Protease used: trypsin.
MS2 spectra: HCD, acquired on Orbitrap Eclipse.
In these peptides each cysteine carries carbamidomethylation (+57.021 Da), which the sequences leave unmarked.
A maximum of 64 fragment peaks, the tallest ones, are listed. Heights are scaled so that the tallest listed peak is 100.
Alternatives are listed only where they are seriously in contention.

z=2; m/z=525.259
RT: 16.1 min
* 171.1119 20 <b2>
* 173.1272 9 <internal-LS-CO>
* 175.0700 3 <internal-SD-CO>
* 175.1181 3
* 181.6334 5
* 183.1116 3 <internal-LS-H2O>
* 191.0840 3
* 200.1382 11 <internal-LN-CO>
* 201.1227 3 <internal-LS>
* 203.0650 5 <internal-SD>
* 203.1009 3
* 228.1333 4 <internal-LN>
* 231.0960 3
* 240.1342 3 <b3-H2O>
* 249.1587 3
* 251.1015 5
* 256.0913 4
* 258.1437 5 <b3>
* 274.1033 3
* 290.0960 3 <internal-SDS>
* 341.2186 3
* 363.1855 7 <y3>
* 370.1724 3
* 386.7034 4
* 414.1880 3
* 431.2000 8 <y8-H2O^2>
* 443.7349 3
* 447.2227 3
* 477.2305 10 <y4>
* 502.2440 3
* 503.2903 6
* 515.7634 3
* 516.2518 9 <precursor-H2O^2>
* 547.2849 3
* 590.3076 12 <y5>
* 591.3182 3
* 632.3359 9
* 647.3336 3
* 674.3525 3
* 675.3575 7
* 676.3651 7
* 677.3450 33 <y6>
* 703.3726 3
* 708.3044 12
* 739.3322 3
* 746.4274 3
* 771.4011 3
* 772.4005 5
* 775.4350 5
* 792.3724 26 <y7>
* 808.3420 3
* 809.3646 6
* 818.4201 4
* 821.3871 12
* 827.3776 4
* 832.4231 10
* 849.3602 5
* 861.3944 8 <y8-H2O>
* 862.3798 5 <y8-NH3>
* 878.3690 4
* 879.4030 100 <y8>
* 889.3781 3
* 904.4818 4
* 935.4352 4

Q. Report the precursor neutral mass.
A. 1048.503 Da. Working: subtract the proton mass 1.00728 from the m/z, then multiply by 2.

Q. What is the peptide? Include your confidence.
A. GLSDSLNSEK
Certainty: 99%

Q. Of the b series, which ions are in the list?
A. b2 and b3.

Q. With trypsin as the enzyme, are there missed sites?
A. There are none.